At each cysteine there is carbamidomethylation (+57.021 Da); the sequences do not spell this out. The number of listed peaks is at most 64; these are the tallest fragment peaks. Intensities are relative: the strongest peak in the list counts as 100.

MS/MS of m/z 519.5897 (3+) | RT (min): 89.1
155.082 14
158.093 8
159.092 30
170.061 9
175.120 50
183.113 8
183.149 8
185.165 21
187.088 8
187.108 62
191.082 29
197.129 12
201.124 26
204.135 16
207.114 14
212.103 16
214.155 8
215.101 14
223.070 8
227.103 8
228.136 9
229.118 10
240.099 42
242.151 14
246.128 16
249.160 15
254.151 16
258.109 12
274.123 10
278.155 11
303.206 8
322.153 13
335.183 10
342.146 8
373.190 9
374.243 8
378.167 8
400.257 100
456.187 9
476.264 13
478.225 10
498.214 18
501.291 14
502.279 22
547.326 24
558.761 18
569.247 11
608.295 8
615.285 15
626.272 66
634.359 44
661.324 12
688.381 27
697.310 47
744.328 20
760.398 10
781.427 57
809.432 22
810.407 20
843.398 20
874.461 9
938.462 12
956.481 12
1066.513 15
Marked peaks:
| m/z | ion |
|---|---|
| 158.093 | y1-NH3 |
| 175.120 | y1 |
| 187.108 | a2 |
| 215.101 | b2 |
| 242.151 | internal LGA |
| 378.167 | b3 |
| 498.214 | y3 |
| 569.247 | y4 |
| 626.272 | y5 |
| 697.310 | y6 |
| 938.462 | y9 |
| 1066.513 | y11 |
Proposed sequence: DVYLGAGALAGAYCR
Probability correct: 99%
Modifications: only the fixed ones
Elemental formula: C68H105N19O21S
Intensity explained: 26%
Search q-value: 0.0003
Measured neutral mass: 1555.747 Da
Order taken from the database: D1-V2, G5-A6, G7-L9, Y13-C14
Further peaks fit a co-eluting peptide: EQFSFPGVK (2+, m/z 519.77): b2 258.109, y3 303.206, y4 400.257, y5 547.326, y6 634.359, y7 781.427

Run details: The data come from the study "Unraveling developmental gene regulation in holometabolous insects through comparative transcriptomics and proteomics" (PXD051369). The sample was obtained from Bombyx mori. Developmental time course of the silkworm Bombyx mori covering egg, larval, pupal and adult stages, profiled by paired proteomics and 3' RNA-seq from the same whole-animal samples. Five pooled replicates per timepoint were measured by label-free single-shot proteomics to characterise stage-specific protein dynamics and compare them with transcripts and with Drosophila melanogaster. Experimental condition: material: whole animal; time: pupa, day 3 post-pupation; stage: pupa. Proteolysis: trypsin. Instrument = Orbitrap Exploris 480; fragmentation = HCD.